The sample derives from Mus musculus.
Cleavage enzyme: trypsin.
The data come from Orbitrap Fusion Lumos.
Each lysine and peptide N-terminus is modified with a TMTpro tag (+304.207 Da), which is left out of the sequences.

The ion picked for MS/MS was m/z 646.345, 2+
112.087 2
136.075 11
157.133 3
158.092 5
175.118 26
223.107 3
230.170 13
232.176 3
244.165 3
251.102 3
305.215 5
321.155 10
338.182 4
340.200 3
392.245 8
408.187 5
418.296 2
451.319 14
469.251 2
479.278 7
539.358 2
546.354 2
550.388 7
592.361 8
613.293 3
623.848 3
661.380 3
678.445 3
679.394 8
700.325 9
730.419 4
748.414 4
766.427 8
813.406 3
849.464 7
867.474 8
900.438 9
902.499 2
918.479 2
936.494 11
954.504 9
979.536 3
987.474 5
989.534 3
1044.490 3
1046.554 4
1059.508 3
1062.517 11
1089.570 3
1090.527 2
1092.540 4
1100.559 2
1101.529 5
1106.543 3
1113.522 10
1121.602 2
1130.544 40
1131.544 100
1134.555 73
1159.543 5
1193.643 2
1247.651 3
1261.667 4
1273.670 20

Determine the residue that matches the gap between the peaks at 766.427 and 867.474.
A difference of 101.047 is observed; it matches threonine (T), residue mass 101.048.

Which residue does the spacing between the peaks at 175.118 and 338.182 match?
The observed gap, 163.064, agrees with the residue mass of tyrosine (Y), 163.063.

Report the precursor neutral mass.
The value is 1290.675 Da, the product of (m/z − 1.00728) and 2.

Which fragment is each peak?
immonium R-NH3	112.087
immonium Y	136.075
y1-NH3	158.092
y1	175.118
tag ion	305.215
y2-NH3	321.155
y2	338.182
b1	392.245
y3-NH3	408.187
b2	479.278
b3	592.361
y5	613.293
b4-H2O	661.380
b4	679.394
y6	700.325
b5-H2O	748.414
b5	766.427
y7	813.406
b6-H2O	849.464
b6	867.474
y8	900.438
b7-H2O	936.494
b7	954.504

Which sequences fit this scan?
SSISSTSYR
Reliability: 0.99
Could also be: none

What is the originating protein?
Peripherin (Prph, P15331), residues 17 to 25.